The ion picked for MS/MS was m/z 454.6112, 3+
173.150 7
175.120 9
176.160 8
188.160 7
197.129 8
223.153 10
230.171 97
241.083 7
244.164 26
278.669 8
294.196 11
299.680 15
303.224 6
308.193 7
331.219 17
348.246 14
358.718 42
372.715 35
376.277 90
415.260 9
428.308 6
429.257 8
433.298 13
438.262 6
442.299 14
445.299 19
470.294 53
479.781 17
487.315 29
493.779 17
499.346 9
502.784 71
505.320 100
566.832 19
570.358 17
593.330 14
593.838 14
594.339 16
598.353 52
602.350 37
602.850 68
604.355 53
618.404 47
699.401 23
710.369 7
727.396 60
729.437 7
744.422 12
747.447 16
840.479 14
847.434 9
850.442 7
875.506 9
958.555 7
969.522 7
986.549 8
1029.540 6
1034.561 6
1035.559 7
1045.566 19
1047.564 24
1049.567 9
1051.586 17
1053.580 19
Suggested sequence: [+229.1629]-TRQELEK[+229.1629] [0.99]
Error: +2.8 ppm; Intensity explained: 50%; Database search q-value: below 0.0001; From protein: Myosin-10 (Myh10, Q61879); Position in protein: 1049-1055; Neutral mass: 1360.812 Da
Peak assignments: y1+ at 376.277 | y2+ at 505.320 | y3+ at 618.404 | y4+ at 747.447 | y5+ at 875.506 | b1+ at 331.219 | b2++ at 244.164 | b3++ at 308.193 | b4+ at 744.422 | b4++ at 372.715 | b5++ at 429.257 | b6+ at 986.549 | b6++ at 493.779 | y4-H2O+ at 729.437 | b2-NH3+ at 470.294 | b3-NH3+ at 598.353 | b3-NH3++ at 299.680 | b4-NH3+ at 727.396 | b5-NH3+ at 840.479 | b6-NH3+ at 969.522 | a1+ at 303.224 | a6+ at 958.555 | tag ion at 230.171

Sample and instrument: Sample source (organism): Mus musculus. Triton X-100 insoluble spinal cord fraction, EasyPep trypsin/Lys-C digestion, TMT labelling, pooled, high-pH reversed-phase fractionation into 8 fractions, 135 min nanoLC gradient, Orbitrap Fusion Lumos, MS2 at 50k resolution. Recorded for this sample: material: spinal cord, Triton X-100 insoluble fraction; extract: 0.5% Triton X-100 insoluble fraction. Proteolytic enzyme: trypsin. Mass spectrometer used: Orbitrap Fusion Lumos.